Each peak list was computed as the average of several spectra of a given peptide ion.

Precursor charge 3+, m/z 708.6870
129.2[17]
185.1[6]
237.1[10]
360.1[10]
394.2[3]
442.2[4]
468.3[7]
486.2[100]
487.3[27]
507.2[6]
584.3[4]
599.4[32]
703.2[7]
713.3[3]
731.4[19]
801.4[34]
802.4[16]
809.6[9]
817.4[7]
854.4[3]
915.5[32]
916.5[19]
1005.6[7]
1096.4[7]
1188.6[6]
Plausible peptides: {"LTYEGKEDC[+57.0215]LNAMIPTIR": "90%"}
Modified residues: carbamidomethylation on C9
Theoretical neutral mass: 2123.0391 Da
Bond coverage: 7 of 17
Order not shown by the fragments: L1-E4, G5-D8, A12-M13, P15-R18
Labelled peaks: 486.2: y4, 801.4: y7, 599.4: y5, 915.5: y8, 487.3: y4 13C, 916.5: y8 13C, 802.4: y7 13C, 360.1: b3-H2O, 809.6: y14²⁺, 1096.4: b9, 468.3: y4-H2O, 507.2: b4, 1188.6: y10

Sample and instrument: Sample from Zea mays. The spectra were recorded with HCD fragmentation. MS2 resolution: low (0.5 m/z tolerance).